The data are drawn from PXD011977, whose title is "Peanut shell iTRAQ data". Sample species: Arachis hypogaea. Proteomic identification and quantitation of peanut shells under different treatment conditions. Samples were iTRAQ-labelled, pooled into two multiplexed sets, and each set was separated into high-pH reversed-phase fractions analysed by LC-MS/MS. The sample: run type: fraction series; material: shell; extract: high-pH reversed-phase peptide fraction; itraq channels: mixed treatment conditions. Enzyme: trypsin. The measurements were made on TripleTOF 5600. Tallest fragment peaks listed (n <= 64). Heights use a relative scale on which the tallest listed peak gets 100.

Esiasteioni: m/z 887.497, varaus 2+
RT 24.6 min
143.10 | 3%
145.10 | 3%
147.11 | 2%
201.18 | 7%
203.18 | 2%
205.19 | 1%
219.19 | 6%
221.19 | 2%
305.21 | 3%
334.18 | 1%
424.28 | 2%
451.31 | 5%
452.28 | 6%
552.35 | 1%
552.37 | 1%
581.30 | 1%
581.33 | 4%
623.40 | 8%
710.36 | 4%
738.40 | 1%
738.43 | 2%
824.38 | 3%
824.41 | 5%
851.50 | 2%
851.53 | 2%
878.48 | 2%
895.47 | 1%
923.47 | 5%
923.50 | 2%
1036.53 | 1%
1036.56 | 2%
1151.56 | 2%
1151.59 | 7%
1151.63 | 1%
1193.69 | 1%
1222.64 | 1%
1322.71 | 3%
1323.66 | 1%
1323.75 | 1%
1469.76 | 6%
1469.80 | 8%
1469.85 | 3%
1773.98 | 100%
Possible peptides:
#1 [iTRAQ8plex]-FEENVLDATK[iTRAQ8plex] (prob. 99%)
Modifications: an iTRAQ 8-plex tag on the N-terminus and an iTRAQ 8-plex tag on K10
Molecular formula: C65[13C]14H128N18[15N]2O25
Intensity explained: 73%
Bond coverage: 9 of 9
Observed mass: 1772.979 Da
Order taken from the database: none
Peak identities: 1773.98 parent | 623.40 y3 | 1151.59 b7 | 452.28 b1 | 824.41 b4 | 923.47 b5 | 451.31 y1 | 581.33 b2 | 710.36 b3 | 305.21 tag ion | 1322.71 y9 | 878.48 parent-H2O 2+ | 1036.56 b6 | 738.43 y4 | 851.50 y5 | 424.28 a1 | 552.37 y2 | 1222.64 b8 | 1193.69 y8 | 1323.66 b9